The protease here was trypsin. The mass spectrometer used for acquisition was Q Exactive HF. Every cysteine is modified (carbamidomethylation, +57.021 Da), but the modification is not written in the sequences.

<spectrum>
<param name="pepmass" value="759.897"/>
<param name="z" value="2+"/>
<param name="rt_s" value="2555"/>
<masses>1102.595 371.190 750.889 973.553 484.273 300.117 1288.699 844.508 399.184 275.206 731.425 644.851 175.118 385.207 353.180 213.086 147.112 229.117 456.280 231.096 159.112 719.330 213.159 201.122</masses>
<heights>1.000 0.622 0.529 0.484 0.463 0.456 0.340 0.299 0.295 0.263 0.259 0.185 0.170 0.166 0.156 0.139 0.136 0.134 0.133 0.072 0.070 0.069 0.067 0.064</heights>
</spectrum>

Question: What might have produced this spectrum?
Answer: ETSVEEIN[Deamidated]EIVKK (0.90)

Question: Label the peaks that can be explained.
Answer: y1 +K 147.112, y2 +K 275.206, y6 731.425, y7 +I 844.508, y8 +E 973.553, y9 +E 1102.595, y11 +SV 1288.699, y11++ 644.851, b2 +ET 231.096, b2-H2O 213.086, b3-H2O 300.117, b4-H2O 399.184, p-H2O++ 750.889, internal-VE-CO 201.122, internal-IV 213.159, internal-VE 229.117

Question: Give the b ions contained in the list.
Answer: b2.